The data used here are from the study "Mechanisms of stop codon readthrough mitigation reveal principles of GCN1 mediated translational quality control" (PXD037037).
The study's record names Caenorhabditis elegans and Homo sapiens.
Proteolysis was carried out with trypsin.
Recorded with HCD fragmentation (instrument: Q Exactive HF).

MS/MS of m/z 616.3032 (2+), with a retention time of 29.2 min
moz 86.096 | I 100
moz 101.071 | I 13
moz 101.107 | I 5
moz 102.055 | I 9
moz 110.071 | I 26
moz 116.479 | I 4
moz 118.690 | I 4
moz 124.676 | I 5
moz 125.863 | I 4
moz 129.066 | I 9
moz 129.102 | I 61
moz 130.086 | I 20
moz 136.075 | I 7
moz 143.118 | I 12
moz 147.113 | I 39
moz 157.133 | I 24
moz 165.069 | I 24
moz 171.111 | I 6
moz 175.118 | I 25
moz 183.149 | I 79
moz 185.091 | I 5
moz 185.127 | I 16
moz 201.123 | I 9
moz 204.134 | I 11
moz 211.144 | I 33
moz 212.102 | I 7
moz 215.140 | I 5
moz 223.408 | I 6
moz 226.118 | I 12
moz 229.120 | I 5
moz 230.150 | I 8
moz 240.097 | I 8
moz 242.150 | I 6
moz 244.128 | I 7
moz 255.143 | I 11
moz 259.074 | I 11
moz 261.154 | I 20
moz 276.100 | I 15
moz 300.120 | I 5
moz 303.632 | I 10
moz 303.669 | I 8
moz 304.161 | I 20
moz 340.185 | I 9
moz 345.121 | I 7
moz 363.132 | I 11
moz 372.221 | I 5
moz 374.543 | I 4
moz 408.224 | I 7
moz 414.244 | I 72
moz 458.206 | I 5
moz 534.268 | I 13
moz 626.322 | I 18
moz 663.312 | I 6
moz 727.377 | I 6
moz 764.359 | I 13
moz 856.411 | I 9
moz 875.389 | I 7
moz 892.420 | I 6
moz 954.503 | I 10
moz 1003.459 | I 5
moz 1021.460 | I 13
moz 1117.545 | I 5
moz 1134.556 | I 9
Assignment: PLEQTEC(cam)LNK
How sure: very high
Alternatives: none
Formula: C51H86N14O19S; Calculated mass: 1230.5914 Da; Share of listed intensity explained: 49%; Cleavages seen: 8 of 9; From protein: Nesprin-2 (SYNE2, Q8WXH0); Location: 2474-2483; Species: Homo sapiens; Neutral mass: 1230.592 Da; Stretches of unproven order: C7-L8
Assigned peaks:
  86.10 L/I immonium
  101.07 Q immonium
  101.11 K immonium
  102.06 E immonium
  129.10 y1-H2O
  130.09 y1-NH3
  147.11 y1
  183.15 a2
  211.14 b2
  244.13 y2-NH3
  261.15 y2
  340.19 b3
  534.27 y4
  663.31 y5
  764.36 y6
  875.39 y7-NH3
  892.42 y7
  1003.46 y8-H2O
  1021.46 y8
  1134.56 y9